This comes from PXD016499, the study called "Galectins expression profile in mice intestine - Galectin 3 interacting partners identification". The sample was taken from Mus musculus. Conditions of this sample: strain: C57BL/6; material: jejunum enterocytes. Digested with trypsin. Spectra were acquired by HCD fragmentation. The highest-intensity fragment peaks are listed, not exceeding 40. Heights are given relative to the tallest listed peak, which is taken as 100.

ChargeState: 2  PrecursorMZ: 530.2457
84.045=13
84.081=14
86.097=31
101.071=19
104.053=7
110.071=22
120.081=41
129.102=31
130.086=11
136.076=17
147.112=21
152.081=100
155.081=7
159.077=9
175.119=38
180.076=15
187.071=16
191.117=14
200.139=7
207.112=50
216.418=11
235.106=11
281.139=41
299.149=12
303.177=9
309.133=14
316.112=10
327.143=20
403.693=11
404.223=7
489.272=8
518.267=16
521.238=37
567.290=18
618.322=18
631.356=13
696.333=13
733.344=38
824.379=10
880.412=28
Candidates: {"(ac)-HFDETVNR": 0.85}
Modifications: acetylation on the N-terminus
Elemental formula: C45H66N14O16
Calculated monoisotopic mass: 1058.4781 Da
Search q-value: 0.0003
From protein: Dolichyl-diphosphooligosaccharide--protein glycosyltransferase subunit 1 (Rpn1, Q91YQ5)
Protein's organism: Mus musculus
Marked peaks: 175.119 (y1) | 489.272 (y4) | 618.322 (y5) | 733.344 (y6) | 880.412 (y7) | 180.076 (b1) | 327.143 (b2) | 309.133 (b2-18) | 152.081 (a1) | 299.149 (a2) | 521.238 (precursor-18^2+) | 84.045 (Imm-E-18) | 110.071 (Imm-H) | 120.081 (Imm-F)